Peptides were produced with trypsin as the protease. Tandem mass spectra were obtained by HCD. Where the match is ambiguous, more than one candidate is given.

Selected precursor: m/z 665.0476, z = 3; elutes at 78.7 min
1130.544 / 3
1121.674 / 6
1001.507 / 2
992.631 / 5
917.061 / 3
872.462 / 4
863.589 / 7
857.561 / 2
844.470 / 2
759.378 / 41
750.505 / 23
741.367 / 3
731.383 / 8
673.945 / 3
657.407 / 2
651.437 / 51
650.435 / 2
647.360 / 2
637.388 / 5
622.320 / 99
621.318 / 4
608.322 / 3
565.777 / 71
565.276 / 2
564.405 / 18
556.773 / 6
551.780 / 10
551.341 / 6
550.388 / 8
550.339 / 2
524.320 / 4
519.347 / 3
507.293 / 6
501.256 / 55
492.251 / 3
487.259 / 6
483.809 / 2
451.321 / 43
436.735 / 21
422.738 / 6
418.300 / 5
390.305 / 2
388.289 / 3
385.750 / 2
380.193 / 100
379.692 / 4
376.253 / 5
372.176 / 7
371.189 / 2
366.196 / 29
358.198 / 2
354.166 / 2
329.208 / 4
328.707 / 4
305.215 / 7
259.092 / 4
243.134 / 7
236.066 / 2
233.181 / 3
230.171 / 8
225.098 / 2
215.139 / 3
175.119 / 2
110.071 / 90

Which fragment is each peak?
451.321: y1; 564.405: y2; 651.437: y3; 750.505: y4; 863.589: y5; 992.631: y6; 1121.674: y7; 376.253: b1; 507.293: b2; 622.320: b3; 759.378: b4; 380.193: b4^2; 872.462: b5; 436.735: b5^2; 1001.507: b6; 501.256: b6^2; 1130.544: b7; 565.777: b7^2; 741.367: b4-18; 371.189: b4-18^2; 492.251: b6-18^2; 556.773: b7-18^2; 731.383: a4; 844.470: a5; 215.139: int IE-28; 243.134: int IE; 259.092: int EE; 354.166: int IEE-18; 372.176: int IEE; 110.071: immonium H; 305.215: intact tag

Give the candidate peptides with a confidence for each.
(tmtpro)-AMDHIEELVSLK(tmtpro), confident

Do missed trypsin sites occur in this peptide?
There are none.

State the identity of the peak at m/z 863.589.
At m/z 863.589 the ion is y5, which denotes the last 5 residues (LVSLK), charge 1+.

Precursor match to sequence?
The theoretical value, m/z 665.0476, yields a relative error of -0.1 ppm.

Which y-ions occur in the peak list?
y1, y2, y3, y4, y5, y6 and y7.